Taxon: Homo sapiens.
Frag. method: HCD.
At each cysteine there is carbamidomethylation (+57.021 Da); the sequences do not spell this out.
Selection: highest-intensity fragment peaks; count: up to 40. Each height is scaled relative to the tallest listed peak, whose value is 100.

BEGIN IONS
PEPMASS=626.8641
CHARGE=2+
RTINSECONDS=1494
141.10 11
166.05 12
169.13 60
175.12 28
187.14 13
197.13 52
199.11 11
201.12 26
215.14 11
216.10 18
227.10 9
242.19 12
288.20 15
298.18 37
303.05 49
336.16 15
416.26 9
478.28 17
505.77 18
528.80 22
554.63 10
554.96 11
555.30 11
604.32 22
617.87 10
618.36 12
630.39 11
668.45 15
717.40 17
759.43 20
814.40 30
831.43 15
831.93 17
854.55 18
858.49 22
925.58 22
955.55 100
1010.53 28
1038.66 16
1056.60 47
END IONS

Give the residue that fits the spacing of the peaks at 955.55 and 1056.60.
The observed gap, 101.05, agrees with the residue mass of threonine (T), 101.05.

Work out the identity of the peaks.
175.12 is y1+ +R, 416.26 is y3+ +LQ, 630.39 is y5+ +TI, 759.43 is y6+ +E, 955.55 is y8+ +PV, 478.28 is y8++, 1056.60 is y9+ +T, 528.80 is y9++, 197.13 is b2+ +PV, 298.18 is b3+ +T, 169.13 is a2+, 187.14 is int. TI-CO, 199.11 is int. TP, 201.12 is int. VT, 215.14 is int. TI

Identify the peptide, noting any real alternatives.
PVTPVETILQR (99%)

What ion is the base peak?
The signal at m/z 955.55 is annotated y8+: the last 8 residues (PVETILQR), charge 1+.

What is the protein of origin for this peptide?
Guanine nucleotide-binding protein-like 3-like protein (GNL3L, Q9NVN8), residues 331 to 341.

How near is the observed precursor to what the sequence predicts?
The deviation from the calculated m/z of 626.8666 is -4.0 ppm.

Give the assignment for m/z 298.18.
The ion b3+ gives the peak at m/z 298.18; it corresponds to the first 3 residues (PVT), charge 1+.